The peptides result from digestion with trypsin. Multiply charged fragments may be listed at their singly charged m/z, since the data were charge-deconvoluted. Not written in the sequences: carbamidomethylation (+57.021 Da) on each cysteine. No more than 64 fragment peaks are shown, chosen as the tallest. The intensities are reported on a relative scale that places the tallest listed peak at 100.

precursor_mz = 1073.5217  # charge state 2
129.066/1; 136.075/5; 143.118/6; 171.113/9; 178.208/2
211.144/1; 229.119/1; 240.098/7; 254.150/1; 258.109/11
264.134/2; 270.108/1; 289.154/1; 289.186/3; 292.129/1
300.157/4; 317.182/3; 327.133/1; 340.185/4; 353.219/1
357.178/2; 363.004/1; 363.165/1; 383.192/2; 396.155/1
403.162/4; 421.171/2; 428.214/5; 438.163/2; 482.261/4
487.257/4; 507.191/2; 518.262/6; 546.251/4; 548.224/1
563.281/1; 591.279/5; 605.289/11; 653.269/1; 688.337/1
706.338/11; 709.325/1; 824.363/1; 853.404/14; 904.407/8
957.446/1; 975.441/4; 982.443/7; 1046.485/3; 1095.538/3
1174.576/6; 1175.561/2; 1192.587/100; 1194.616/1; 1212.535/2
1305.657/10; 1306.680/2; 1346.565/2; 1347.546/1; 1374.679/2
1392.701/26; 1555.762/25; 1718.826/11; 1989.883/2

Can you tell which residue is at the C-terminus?
K (lysine).

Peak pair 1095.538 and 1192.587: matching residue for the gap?
It works out to 97.049, which fits proline (P) (residue mass 97.053).

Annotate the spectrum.
mz,ion
289.186,y3 +AAK
518.262,y6 +GGD
605.289,y7 +S
706.338,y8 +T
853.404,y9 +F
982.443,y10 +E
1095.538,y11 +L
1192.587,y12 +P
1305.657,y13 +L
1392.701,y14 +S
1555.762,y15 +Y
1718.826,y16 +Y
171.113,b2 +AV
300.157,b3 +E
428.214,b4 +Q
591.279,b5 +Y
1174.576,y12-H2O
1175.561,y12-NH3
1374.679,y14-H2O
143.118,a2
563.281,a5
211.144,int. LP
229.119,int. VE
240.098,int. EQ-H2O
258.109,int. EQ
264.134,int. QY-CO
292.129,int. QY
327.133,int. YY
340.185,int. PLE
357.178,int. VEQ
403.162,int. EQY-H2O
421.171,int. EQY
487.257,int. PLEF
136.075,imm. Y

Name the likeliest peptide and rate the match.
AVEQYYSLPLEFTSGGDAAK
Confidence: very high

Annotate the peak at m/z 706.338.
For m/z 706.338, the assignment is y8: the last 8 residues (TSGGDAAK), charge 1+.